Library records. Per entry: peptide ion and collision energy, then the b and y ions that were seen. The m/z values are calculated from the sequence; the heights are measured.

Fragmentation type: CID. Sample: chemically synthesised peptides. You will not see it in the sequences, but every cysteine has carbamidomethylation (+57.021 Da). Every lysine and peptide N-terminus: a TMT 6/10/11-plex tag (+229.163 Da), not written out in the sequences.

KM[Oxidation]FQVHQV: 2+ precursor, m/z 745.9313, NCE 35
246.1448, 2 = y2 | 383.2037, 17 = y3 | 482.2722, 4 = y4 | 505.2989, 9 = b4^2 | 554.8331, 14 = b5^2 |
587.4281, 8 = b1 | 610.3307, 14 = y5 | 623.3625, 78 = b6^2 | 687.3918, 100 = b7^2 | 734.4635, 3 = b2 |
757.3992, 3 = y6 | 881.5319, 2 = b3 | 904.4346, 3 = y7 | 1009.5905, 10 = b4 | 1108.6589, 29 = b5 |
1245.7178, 7 = b6

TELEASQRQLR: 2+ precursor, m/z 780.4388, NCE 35
331.2179, 2 = b1 | 416.2616, 4 = y3 | 429.7488, 2 = y7^2 | 460.2605, 11 = b2 | 550.8122, 5 = y9^2 |
572.8116, 3 = b8^2 | 573.3445, 6 = b3 | 693.3829, 10 = b10^2 | 700.4213, 1 = y5 | 702.3871, 100 = b4 |
858.4904, 12 = y7 | 860.4563, 3 = b6 | 987.5330, 2 = y8 | 988.5148, 2 = b7 | 1100.6171, 5 = y9 |
1144.6160, 3 = b8 | 1272.6746, 1 = b9 | 1385.7587, 8 = b10

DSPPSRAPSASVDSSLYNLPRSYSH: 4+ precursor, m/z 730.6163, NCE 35
243.1088, 2 = y2 | 249.4575, 2 = y6^3 | 345.1971, 11 = b1 | 373.6826, 5 = y6^2 | 430.2247, 4 = y7^2 |
432.2292, 2 = b2 | 435.2375, 4 = b6^2 | 470.7561, 4 = b7^2 | 475.2370, 1 = y12^3 | 487.2462, 5 = y8^2 |
493.2041, 2 = y4 | 513.5793, 1 = y13^3 | 519.2825, 1 = b8^2 | 529.2819, 2 = b3 | 546.6021, 2 = y14^3 |
562.7985, 6 = b9^2 | 568.7778, 7 = y9^2 | 575.6128, 4 = y15^3 | 598.3171, 11 = b10^2 | 599.2918, 4 = y16^3 |
625.3198, 4 = y10^2 | 626.3347, 2 = b4 | 628.3025, 4 = y17^3 | 641.8331, 11 = b11^2 | 649.3052, 10 = y5 |
660.6534, 6 = y18^3 | 668.8359, 7 = y11^2 | 684.3325, 10 = y19^3 | 691.3673, 25 = b12^2 | 712.3519, 49 = y12^2 |
713.3668, 14 = b5 | 736.3661, 2 = y20^3 | 746.3580, 37 = y6 | 748.8807, 52 = b13^2 | 765.3768, 4 = y21^3 |
769.8654, 16 = y13^2 | 792.3968, 7 = b14^2 | 797.7278, 11 = y22^3 | 809.7537, 6 = b21^3 | 819.3995, 4 = y14^2 |
835.9128, 37 = b15^2 | 838.7644, 9 = b22^3 | 859.4421, 28 = y7 | 862.9156, 11 = y15^2 | 869.4678, 5 = b6 |
892.4548, 35 = b16^2 | 893.1188, 35 = b23^3 | 898.4341, 5 = y16^2 | 922.1295, 100 = b24^3 | 941.9501, 2 = y17^2 |
973.4850, 23 = y8 | 990.4765, 5 = y18^2 | 1031.0079, 25 = b18^2 | 1087.5499, 7 = b19^2 | 1136.5483, 10 = y9 |
1147.5616, 2 = y21^2 | 1249.6324, 2 = y10

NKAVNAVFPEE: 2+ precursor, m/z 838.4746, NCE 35
374.1558, 16 = y3 | 493.3134, 9 = b5^2 | 521.2242, 13 = y4 | 528.8319, 30 = b6^2 | 578.3661, 69 = b7^2 |
620.2926, 1 = y5 | 651.9003, 100 = b8^2 | 691.3297, 1 = y6 | 700.4268, 3 = b9^2 | 701.4710, 2 = b2 |
764.9481, 22 = b10^2 | 772.5081, 3 = b3 | 805.3727, 4 = y7 | 871.5765, 4 = b4 | 985.6195, 3 = b5 |
1056.6566, 6 = b6 | 1155.7250, 26 = b7 | 1302.7935, 34 = b8